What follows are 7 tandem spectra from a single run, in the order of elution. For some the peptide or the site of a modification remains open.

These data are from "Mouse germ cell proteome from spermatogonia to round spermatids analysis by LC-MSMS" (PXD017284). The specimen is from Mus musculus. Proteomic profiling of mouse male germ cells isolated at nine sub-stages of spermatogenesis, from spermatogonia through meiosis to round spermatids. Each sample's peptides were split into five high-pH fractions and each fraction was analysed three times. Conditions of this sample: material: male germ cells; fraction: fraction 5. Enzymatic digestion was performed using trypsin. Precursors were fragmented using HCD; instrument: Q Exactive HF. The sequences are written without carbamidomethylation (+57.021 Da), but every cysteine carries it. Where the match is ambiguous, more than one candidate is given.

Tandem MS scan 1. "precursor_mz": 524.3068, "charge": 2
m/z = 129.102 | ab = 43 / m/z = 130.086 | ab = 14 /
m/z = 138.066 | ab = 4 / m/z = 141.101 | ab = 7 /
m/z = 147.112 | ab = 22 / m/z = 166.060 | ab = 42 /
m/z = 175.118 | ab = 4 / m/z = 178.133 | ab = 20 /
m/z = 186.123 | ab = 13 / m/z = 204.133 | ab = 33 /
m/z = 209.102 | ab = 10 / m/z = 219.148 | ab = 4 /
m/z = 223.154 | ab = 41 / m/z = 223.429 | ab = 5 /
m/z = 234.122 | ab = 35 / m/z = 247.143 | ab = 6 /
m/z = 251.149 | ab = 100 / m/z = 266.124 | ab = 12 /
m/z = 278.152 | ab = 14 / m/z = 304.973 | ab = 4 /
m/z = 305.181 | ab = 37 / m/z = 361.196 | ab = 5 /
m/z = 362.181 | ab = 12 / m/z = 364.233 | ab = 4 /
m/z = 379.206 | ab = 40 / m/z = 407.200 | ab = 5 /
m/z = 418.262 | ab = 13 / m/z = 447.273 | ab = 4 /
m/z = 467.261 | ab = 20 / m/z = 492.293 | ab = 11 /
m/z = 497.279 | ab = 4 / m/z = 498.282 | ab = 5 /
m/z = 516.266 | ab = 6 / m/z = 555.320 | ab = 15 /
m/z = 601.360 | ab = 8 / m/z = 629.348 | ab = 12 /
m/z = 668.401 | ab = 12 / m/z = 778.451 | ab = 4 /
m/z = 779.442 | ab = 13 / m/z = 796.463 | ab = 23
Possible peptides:
- LHQLHITGK via the M+1 peak 99%
Fragment annotation:
m/z = 129.102 | ab = 43 | ann = y1-H2O / m/z = 130.086 | ab = 14 | ann = y1-NH3 /
m/z = 138.066 | ab = 4 | ann = n/a / m/z = 141.101 | ab = 7 | ann = n/a /
m/z = 147.112 | ab = 22 | ann = y1 / m/z = 166.060 | ab = 42 | ann = n/a /
m/z = 175.118 | ab = 4 | ann = n/a / m/z = 178.133 | ab = 20 | ann = n/a /
m/z = 186.123 | ab = 13 | ann = y2-H2O / m/z = 204.133 | ab = 33 | ann = y2 /
m/z = 209.102 | ab = 10 | ann = n/a / m/z = 219.148 | ab = 4 | ann = n/a /
m/z = 223.154 | ab = 41 | ann = a2 / m/z = 223.429 | ab = 5 | ann = n/a /
m/z = 234.122 | ab = 35 | ann = n/a / m/z = 247.143 | ab = 6 | ann = n/a /
m/z = 251.149 | ab = 100 | ann = b2 / m/z = 266.124 | ab = 12 | ann = int HQ /
m/z = 278.152 | ab = 14 | ann = n/a / m/z = 304.973 | ab = 4 | ann = n/a /
m/z = 305.181 | ab = 37 | ann = y3 / m/z = 361.196 | ab = 5 | ann = b3-H2O /
m/z = 362.181 | ab = 12 | ann = b3-NH3 / m/z = 364.233 | ab = 4 | ann = int LHI /
m/z = 379.206 | ab = 40 | ann = b3 / m/z = 407.200 | ab = 5 | ann = n/a /
m/z = 418.262 | ab = 13 | ann = y4 / m/z = 447.273 | ab = 4 | ann = n/a /
m/z = 467.261 | ab = 20 | ann = y8^2 / m/z = 492.293 | ab = 11 | ann = b4 /
m/z = 497.279 | ab = 4 | ann = n/a / m/z = 498.282 | ab = 5 | ann = n/a /
m/z = 516.266 | ab = 6 | ann = int HQLH / m/z = 555.320 | ab = 15 | ann = y5 /
m/z = 601.360 | ab = 8 | ann = n/a / m/z = 629.348 | ab = 12 | ann = b5 /
m/z = 668.401 | ab = 12 | ann = y6 / m/z = 778.451 | ab = 4 | ann = y7-H2O /
m/z = 779.442 | ab = 13 | ann = y7-NH3 / m/z = 796.463 | ab = 23 | ann = y7

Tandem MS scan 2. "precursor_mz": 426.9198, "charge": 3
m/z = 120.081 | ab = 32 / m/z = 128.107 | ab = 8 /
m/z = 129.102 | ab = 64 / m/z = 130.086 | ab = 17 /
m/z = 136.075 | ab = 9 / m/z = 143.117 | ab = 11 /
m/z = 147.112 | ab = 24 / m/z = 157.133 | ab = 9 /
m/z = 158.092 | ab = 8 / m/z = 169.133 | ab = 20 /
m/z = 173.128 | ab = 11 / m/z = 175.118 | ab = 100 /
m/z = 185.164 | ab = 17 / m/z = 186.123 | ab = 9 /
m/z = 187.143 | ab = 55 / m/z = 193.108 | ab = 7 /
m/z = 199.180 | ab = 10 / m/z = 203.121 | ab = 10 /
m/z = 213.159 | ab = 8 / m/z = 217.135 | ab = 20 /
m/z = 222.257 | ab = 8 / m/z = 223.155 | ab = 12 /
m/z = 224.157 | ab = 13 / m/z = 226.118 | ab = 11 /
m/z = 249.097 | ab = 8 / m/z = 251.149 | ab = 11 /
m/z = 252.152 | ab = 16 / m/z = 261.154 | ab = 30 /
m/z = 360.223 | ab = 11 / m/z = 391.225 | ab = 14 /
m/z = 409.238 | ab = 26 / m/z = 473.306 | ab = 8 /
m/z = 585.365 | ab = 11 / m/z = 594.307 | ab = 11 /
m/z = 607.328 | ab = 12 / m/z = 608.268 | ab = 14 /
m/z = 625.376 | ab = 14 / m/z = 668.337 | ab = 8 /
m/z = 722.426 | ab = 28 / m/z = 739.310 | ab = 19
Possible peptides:
- VTQHAVGIIVNK 80%
- none of these 20%
Fragment annotation:
m/z = 120.081 | ab = 32 | ann = n/a / m/z = 128.107 | ab = 8 | ann = n/a /
m/z = 129.102 | ab = 64 | ann = y1-H2O / m/z = 130.086 | ab = 17 | ann = y1-NH3 /
m/z = 136.075 | ab = 9 | ann = n/a / m/z = 143.117 | ab = 11 | ann = n/a /
m/z = 147.112 | ab = 24 | ann = y1 / m/z = 157.133 | ab = 9 | ann = n/a /
m/z = 158.092 | ab = 8 | ann = n/a / m/z = 169.133 | ab = 20 | ann = n/a /
m/z = 173.128 | ab = 11 | ann = a2 / m/z = 175.118 | ab = 100 | ann = n/a /
m/z = 185.164 | ab = 17 | ann = n/a / m/z = 186.123 | ab = 9 | ann = n/a /
m/z = 187.143 | ab = 55 | ann = n/a / m/z = 193.108 | ab = 7 | ann = n/a /
m/z = 199.180 | ab = 10 | ann = n/a / m/z = 203.121 | ab = 10 | ann = n/a /
m/z = 213.159 | ab = 8 | ann = n/a / m/z = 217.135 | ab = 20 | ann = n/a /
m/z = 222.257 | ab = 8 | ann = n/a / m/z = 223.155 | ab = 12 | ann = n/a /
m/z = 224.157 | ab = 13 | ann = n/a / m/z = 226.118 | ab = 11 | ann = n/a /
m/z = 249.097 | ab = 8 | ann = n/a / m/z = 251.149 | ab = 11 | ann = n/a /
m/z = 252.152 | ab = 16 | ann = n/a / m/z = 261.154 | ab = 30 | ann = y2 /
m/z = 360.223 | ab = 11 | ann = y3 / m/z = 391.225 | ab = 14 | ann = n/a /
m/z = 409.238 | ab = 26 | ann = n/a / m/z = 473.306 | ab = 8 | ann = y4 /
m/z = 585.365 | ab = 11 | ann = n/a / m/z = 594.307 | ab = 11 | ann = n/a /
m/z = 607.328 | ab = 12 | ann = n/a / m/z = 608.268 | ab = 14 | ann = n/a /
m/z = 625.376 | ab = 14 | ann = n/a / m/z = 668.337 | ab = 8 | ann = n/a /
m/z = 722.426 | ab = 28 | ann = n/a / m/z = 739.310 | ab = 19 | ann = n/a

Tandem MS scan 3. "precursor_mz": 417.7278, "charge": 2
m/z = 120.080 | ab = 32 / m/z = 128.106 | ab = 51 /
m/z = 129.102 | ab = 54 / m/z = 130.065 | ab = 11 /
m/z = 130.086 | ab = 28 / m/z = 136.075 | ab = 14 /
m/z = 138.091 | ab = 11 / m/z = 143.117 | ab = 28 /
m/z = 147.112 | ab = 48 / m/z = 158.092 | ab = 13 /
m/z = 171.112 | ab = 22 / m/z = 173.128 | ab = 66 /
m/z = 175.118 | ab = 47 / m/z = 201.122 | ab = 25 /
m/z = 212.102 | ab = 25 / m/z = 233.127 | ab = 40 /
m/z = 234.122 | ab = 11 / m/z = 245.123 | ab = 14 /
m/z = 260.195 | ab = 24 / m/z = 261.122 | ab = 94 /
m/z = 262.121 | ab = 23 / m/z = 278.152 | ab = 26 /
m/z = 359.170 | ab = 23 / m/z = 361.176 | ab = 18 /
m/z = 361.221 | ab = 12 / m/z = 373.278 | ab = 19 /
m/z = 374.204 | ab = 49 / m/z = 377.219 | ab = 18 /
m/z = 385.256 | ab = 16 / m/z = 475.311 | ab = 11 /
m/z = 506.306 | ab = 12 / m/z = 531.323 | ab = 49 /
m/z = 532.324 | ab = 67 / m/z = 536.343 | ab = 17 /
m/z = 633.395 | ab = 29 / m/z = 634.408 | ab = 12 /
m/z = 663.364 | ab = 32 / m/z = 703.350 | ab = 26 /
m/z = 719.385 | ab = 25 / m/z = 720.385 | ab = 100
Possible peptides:
- PNFVVMK 95%
Fragment annotation:
m/z = 120.080 | ab = 32 | ann = imm F / m/z = 128.106 | ab = 51 | ann = n/a /
m/z = 129.102 | ab = 54 | ann = y1-H2O / m/z = 130.065 | ab = 11 | ann = n/a /
m/z = 130.086 | ab = 28 | ann = y1-NH3 / m/z = 136.075 | ab = 14 | ann = n/a /
m/z = 138.091 | ab = 11 | ann = n/a / m/z = 143.117 | ab = 28 | ann = n/a /
m/z = 147.112 | ab = 48 | ann = y1 / m/z = 158.092 | ab = 13 | ann = n/a /
m/z = 171.112 | ab = 22 | ann = n/a / m/z = 173.128 | ab = 66 | ann = n/a /
m/z = 175.118 | ab = 47 | ann = n/a / m/z = 201.122 | ab = 25 | ann = n/a /
m/z = 212.102 | ab = 25 | ann = b2 / m/z = 233.127 | ab = 40 | ann = n/a /
m/z = 234.122 | ab = 11 | ann = n/a / m/z = 245.123 | ab = 14 | ann = n/a /
m/z = 260.195 | ab = 24 | ann = n/a / m/z = 261.122 | ab = 94 | ann = y2-NH3 /
m/z = 262.121 | ab = 23 | ann = n/a / m/z = 278.152 | ab = 26 | ann = y2 /
m/z = 359.170 | ab = 23 | ann = b3 / m/z = 361.176 | ab = 18 | ann = n/a /
m/z = 361.221 | ab = 12 | ann = n/a / m/z = 373.278 | ab = 19 | ann = n/a /
m/z = 374.204 | ab = 49 | ann = n/a / m/z = 377.219 | ab = 18 | ann = y3 /
m/z = 385.256 | ab = 16 | ann = n/a / m/z = 475.311 | ab = 11 | ann = n/a /
m/z = 506.306 | ab = 12 | ann = n/a / m/z = 531.323 | ab = 49 | ann = n/a /
m/z = 532.324 | ab = 67 | ann = n/a / m/z = 536.343 | ab = 17 | ann = n/a /
m/z = 633.395 | ab = 29 | ann = n/a / m/z = 634.408 | ab = 12 | ann = n/a /
m/z = 663.364 | ab = 32 | ann = n/a / m/z = 703.350 | ab = 26 | ann = n/a /
m/z = 719.385 | ab = 25 | ann = n/a / m/z = 720.385 | ab = 100 | ann = n/a

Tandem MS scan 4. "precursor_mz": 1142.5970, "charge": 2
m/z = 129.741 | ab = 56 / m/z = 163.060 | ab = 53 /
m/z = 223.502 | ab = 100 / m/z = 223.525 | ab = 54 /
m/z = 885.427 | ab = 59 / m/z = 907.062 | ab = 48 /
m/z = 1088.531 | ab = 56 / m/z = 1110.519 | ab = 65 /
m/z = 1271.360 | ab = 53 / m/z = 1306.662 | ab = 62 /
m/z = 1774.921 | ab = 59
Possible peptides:
- ILQGPSANPVPVPQPHSSAQMK via the M+1 peak 60%
- none of these 40%
Fragment annotation:
m/z = 129.741 | ab = 56 | ann = n/a / m/z = 163.060 | ab = 53 | ann = n/a /
m/z = 223.502 | ab = 100 | ann = n/a / m/z = 223.525 | ab = 54 | ann = n/a /
m/z = 885.427 | ab = 59 | ann = y8 / m/z = 907.062 | ab = 48 | ann = n/a /
m/z = 1088.531 | ab = 56 | ann = n/a / m/z = 1110.519 | ab = 65 | ann = y10 /
m/z = 1271.360 | ab = 53 | ann = n/a / m/z = 1306.662 | ab = 62 | ann = y12 /
m/z = 1774.921 | ab = 59 | ann = y17

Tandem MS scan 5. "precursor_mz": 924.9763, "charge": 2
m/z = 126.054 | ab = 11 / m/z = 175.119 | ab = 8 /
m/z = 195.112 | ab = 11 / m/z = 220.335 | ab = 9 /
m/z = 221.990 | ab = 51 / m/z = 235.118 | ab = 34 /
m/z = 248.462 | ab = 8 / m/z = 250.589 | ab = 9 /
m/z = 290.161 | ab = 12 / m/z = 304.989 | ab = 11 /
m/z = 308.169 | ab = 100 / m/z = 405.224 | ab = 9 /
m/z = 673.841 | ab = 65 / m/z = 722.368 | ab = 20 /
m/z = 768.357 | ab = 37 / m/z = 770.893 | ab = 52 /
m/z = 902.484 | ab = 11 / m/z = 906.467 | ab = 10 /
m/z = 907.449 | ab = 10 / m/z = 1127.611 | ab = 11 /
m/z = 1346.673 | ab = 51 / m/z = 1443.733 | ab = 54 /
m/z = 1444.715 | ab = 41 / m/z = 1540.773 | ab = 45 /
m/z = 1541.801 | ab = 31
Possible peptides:
- LGHPPPPGASGVYQAFPR via the M+1 peak 60%
- none of these 40%
Fragment annotation:
m/z = 126.054 | ab = 11 | ann = n/a / m/z = 175.119 | ab = 8 | ann = y1 /
m/z = 195.112 | ab = 11 | ann = int PP / m/z = 220.335 | ab = 9 | ann = n/a /
m/z = 221.990 | ab = 51 | ann = n/a / m/z = 235.118 | ab = 34 | ann = int HP /
m/z = 248.462 | ab = 8 | ann = n/a / m/z = 250.589 | ab = 9 | ann = n/a /
m/z = 290.161 | ab = 12 | ann = b3-H2O / m/z = 304.989 | ab = 11 | ann = n/a /
m/z = 308.169 | ab = 100 | ann = b3 / m/z = 405.224 | ab = 9 | ann = b4 /
m/z = 673.841 | ab = 65 | ann = y13^2 / m/z = 722.368 | ab = 20 | ann = y14^2 /
m/z = 768.357 | ab = 37 | ann = n/a / m/z = 770.893 | ab = 52 | ann = y15^2 /
m/z = 902.484 | ab = 11 | ann = n/a / m/z = 906.467 | ab = 10 | ann = n/a /
m/z = 907.449 | ab = 10 | ann = n/a / m/z = 1127.611 | ab = 11 | ann = n/a /
m/z = 1346.673 | ab = 51 | ann = y13 / m/z = 1443.733 | ab = 54 | ann = y14 /
m/z = 1444.715 | ab = 41 | ann = n/a / m/z = 1540.773 | ab = 45 | ann = y15 /
m/z = 1541.801 | ab = 31 | ann = n/a

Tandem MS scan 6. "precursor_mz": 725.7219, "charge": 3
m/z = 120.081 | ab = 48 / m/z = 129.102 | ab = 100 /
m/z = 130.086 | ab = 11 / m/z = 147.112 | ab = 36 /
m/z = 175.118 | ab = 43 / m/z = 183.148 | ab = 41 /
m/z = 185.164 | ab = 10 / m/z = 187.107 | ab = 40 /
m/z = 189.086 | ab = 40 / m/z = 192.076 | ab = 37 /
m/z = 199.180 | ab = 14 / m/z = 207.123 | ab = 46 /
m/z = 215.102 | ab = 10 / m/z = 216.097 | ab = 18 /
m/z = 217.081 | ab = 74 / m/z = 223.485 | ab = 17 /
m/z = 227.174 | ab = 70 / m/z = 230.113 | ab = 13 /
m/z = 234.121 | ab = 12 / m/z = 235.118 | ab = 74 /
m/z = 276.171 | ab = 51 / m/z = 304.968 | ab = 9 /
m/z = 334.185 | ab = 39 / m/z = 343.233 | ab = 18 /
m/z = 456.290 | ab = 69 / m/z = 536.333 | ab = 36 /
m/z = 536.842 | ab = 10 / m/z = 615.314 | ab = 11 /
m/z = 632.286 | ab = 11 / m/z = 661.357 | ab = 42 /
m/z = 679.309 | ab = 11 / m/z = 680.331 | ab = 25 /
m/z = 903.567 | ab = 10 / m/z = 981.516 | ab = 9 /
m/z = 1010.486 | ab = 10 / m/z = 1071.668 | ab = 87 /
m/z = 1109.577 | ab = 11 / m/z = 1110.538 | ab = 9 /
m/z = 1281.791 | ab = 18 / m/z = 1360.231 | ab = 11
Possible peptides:
- SEMSQQTTPIPAPRPPLPVK via the M+1 peak 90%
Fragment annotation:
m/z = 120.081 | ab = 48 | ann = n/a / m/z = 129.102 | ab = 100 | ann = y1-H2O /
m/z = 130.086 | ab = 11 | ann = y1-NH3 / m/z = 147.112 | ab = 36 | ann = y1 /
m/z = 175.118 | ab = 43 | ann = n/a / m/z = 183.148 | ab = 41 | ann = n/a /
m/z = 185.164 | ab = 10 | ann = n/a / m/z = 187.107 | ab = 40 | ann = n/a /
m/z = 189.086 | ab = 40 | ann = a2 / m/z = 192.076 | ab = 37 | ann = n/a /
m/z = 199.180 | ab = 14 | ann = n/a / m/z = 207.123 | ab = 46 | ann = n/a /
m/z = 215.102 | ab = 10 | ann = n/a / m/z = 216.097 | ab = 18 | ann = n/a /
m/z = 217.081 | ab = 74 | ann = b2 / m/z = 223.485 | ab = 17 | ann = n/a /
m/z = 227.174 | ab = 70 | ann = n/a / m/z = 230.113 | ab = 13 | ann = n/a /
m/z = 234.121 | ab = 12 | ann = n/a / m/z = 235.118 | ab = 74 | ann = n/a /
m/z = 276.171 | ab = 51 | ann = n/a / m/z = 304.968 | ab = 9 | ann = n/a /
m/z = 334.185 | ab = 39 | ann = n/a / m/z = 343.233 | ab = 18 | ann = y3 /
m/z = 456.290 | ab = 69 | ann = n/a / m/z = 536.333 | ab = 36 | ann = y10^2 /
m/z = 536.842 | ab = 10 | ann = n/a / m/z = 615.314 | ab = 11 | ann = n/a /
m/z = 632.286 | ab = 11 | ann = n/a / m/z = 661.357 | ab = 42 | ann = n/a /
m/z = 679.309 | ab = 11 | ann = n/a / m/z = 680.331 | ab = 25 | ann = n/a /
m/z = 903.567 | ab = 10 | ann = y8 / m/z = 981.516 | ab = 9 | ann = n/a /
m/z = 1010.486 | ab = 10 | ann = n/a / m/z = 1071.668 | ab = 87 | ann = y10 /
m/z = 1109.577 | ab = 11 | ann = n/a / m/z = 1110.538 | ab = 9 | ann = n/a /
m/z = 1281.791 | ab = 18 | ann = y12 / m/z = 1360.231 | ab = 11 | ann = n/a

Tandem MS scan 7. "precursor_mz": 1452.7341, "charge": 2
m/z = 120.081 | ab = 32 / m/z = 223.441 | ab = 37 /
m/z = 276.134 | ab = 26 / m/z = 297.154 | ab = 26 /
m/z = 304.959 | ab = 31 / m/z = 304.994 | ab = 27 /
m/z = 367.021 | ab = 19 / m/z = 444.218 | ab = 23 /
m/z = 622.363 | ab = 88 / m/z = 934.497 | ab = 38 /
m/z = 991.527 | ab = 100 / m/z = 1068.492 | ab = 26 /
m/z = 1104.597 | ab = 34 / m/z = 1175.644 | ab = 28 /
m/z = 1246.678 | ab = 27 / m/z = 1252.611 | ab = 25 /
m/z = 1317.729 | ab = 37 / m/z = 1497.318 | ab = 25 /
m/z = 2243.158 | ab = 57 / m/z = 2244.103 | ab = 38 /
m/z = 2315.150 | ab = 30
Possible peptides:
- AGFQSVAPSGGAGASGGAGVAAALGPGGTPGPPVR via the M+1 peak 90%
Fragment annotation:
m/z = 120.081 | ab = 32 | ann = imm F / m/z = 223.441 | ab = 37 | ann = n/a /
m/z = 276.134 | ab = 26 | ann = b3 / m/z = 297.154 | ab = 26 | ann = n/a /
m/z = 304.959 | ab = 31 | ann = n/a / m/z = 304.994 | ab = 27 | ann = n/a /
m/z = 367.021 | ab = 19 | ann = n/a / m/z = 444.218 | ab = 23 | ann = n/a /
m/z = 622.363 | ab = 88 | ann = y6 / m/z = 934.497 | ab = 38 | ann = y10 /
m/z = 991.527 | ab = 100 | ann = y11 / m/z = 1068.492 | ab = 26 | ann = n/a /
m/z = 1104.597 | ab = 34 | ann = y12 / m/z = 1175.644 | ab = 28 | ann = y13 /
m/z = 1246.678 | ab = 27 | ann = y14 / m/z = 1252.611 | ab = 25 | ann = n/a /
m/z = 1317.729 | ab = 37 | ann = y15 / m/z = 1497.318 | ab = 25 | ann = n/a /
m/z = 2243.158 | ab = 57 | ann = y28 / m/z = 2244.103 | ab = 38 | ann = n/a /
m/z = 2315.150 | ab = 30 | ann = n/a